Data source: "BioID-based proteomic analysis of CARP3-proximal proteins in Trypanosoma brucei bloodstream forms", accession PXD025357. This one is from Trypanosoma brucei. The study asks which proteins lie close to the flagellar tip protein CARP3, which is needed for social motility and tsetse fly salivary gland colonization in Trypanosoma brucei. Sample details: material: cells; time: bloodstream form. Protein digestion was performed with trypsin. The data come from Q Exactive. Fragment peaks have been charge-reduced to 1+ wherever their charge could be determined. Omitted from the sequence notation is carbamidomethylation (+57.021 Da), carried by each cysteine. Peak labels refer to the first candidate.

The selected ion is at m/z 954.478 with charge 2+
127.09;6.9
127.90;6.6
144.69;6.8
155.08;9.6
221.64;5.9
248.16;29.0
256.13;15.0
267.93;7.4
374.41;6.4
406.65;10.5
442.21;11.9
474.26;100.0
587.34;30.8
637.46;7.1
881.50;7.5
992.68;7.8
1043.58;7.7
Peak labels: 127.09 is a2 | 155.08 is b2 | 248.16 is y2 | 256.13 is b3 | 474.26 is y4 | 587.34 is y5
Suggested sequence: GPTMMSFIDELVLPETK (probable)
PTMs: none
Theoretical neutral mass: 1906.9420 Da
Share of listed intensity explained: 69%
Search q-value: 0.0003
Source protein: Eukaryotic release factor 3, putative (Tb11.02.4030, Q385F3)
Position in protein: 469-485
Taxon: Trypanosoma brucei
Neutral mass: 1906.941 Da